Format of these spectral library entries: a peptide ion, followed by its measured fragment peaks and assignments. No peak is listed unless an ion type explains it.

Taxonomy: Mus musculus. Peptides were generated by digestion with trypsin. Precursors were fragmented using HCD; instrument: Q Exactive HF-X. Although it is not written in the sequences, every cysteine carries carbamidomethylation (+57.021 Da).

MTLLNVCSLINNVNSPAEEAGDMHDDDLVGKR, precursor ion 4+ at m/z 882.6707
104.053 / 54 <imm M>
133.043 / 35 <imm C(cam)>
169.096 / 42 <internal PA>
175.119 / 155 <y1>
184.071 / 42 <internal NS-H2O>
186.124 / 96 <internal GK>
202.081 / 36 <internal NS>
205.101 / 65 <a2>
214.119 / 66 <internal NV>
215.086 / 140 <b2-H2O>
228.135 / 110 <internal LN>
229.093 / 166 <internal NN>
233.096 / 142 <b2>
298.138 / 40 <internal PAE>
328.168 / 320 <b3-H2O>
341.216 / 46 <internal LLN>
342.177 / 57 <internal INN>
346.180 / 155 <b3>
360.237 / 85 <y3>
361.154 / 66 <internal CSL>
427.181 / 39 <internal PAEE>
431.271 / 49 <a4>
442.206 / 35 <internal NNVN>
459.255 / 70 <b4>
556.274 / 72 <b5-NH3>
572.389 / 109 <y5>
573.301 / 111 <b5>
593.290 / 61 <y10²⁺>
618.949 / 178 <y17³⁺>
647.950 / 41 <y18³⁺>
654.354 / 42 <b6-H2O>
655.353 / 91 <b6-NH3>
672.375 / 153 <b6>
679.321 / 68 <y12²⁺>
714.829 / 59 <y13²⁺>
779.351 / 78 <y14²⁺>
802.436 / 79 <y7>
832.404 / 46 <b7>
843.878 / 101 <y15²⁺>
879.389 / 100 <y16²⁺>
901.436 / 77 <b8-H2O>
902.418 / 63 <b8-NH3>
917.466 / 71 <y8>
918.900 / 42 <y17-H2O²⁺>
919.427 / 107 <b8>
927.919 / 803 <y17²⁺>
962.431 / 52 <y18-H2O²⁺>
962.913 / 37 <y18-NH3²⁺>
971.435 / 343 <y18²⁺>
1014.511 / 101 <b9-H2O>
1019.449 / 137 <y19-H2O²⁺>
1019.946 / 243 <y19-NH3²⁺>
1028.456 / 999 <y19²⁺>
1032.523 / 109 <b9>
1054.539 / 61 <y9>
1077.991 / 146 <y20²⁺>
1126.504 / 57 <y21-NH3²⁺>
1135.013 / 100 <y21²⁺>
1145.605 / 52 <b10>
1183.524 / 117 <y22-NH3²⁺>
1185.568 / 116 <y10>
1192.045 / 180 <y22²⁺>
1248.553 / 45 <y23²⁺>
1357.612 / 71 <y12>
1428.665 / 57 <y13>
Estimated confidence: 99%

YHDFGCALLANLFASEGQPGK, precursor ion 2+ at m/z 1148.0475
110.071 / 47 <imm H>
120.081 / 30 <imm F>
129.102 / 78 <y1-H2O>
147.113 / 84 <y1>
204.134 / 63 <y2>
217.082 / 24 <internal SE>
253.092 / 29 <internal HD>
273.136 / 80 <a2>
283.176 / 90 <y3-H2O>
301.129 / 459 <b2>
301.187 / 999 <y3>
398.143 / 34 <b3-H2O>
412.218 / 31 <y4-NH3>
416.157 / 323 <b3>
429.244 / 25 <y4>
486.268 / 196 <y5>
535.229 / 52 <a4>
563.226 / 96 <b4>
597.297 / 24 <y6-H2O>
615.307 / 88 <y6>
620.248 / 99 <b5>
702.343 / 195 <y7>
752.281 / 23 <a6>
756.355 / 48 <y8-NH3>
773.377 / 192 <y8>
780.273 / 121 <b6>
823.320 / 47 <a7>
851.315 / 169 <b7>
920.445 / 182 <y9>
936.398 / 90 <a8>
946.386 / 35 <b8-H2O>
964.396 / 340 <b8>
1016.490 / 25 <y10-NH3>
1033.524 / 63 <y10>
1066.512 / 82 <y20²⁺>
1077.483 / 299 <b9>
1130.531 / 75 <y11-NH3>
1139.033 / 55 <precursor-H2O²⁺>
1139.544 / 153 <precursor-NH3²⁺>
1218.615 / 255 <y12>
1262.555 / 70 <b11>
1331.685 / 272 <y13>
1375.645 / 93 <b12>
1444.773 / 90 <y14>
1515.806 / 69 <y15>
1522.704 / 85 <b13>
1593.756 / 92 <b14>
1732.870 / 49 <y17>
1994.897 / 52 <b18>
Estimated confidence: 99%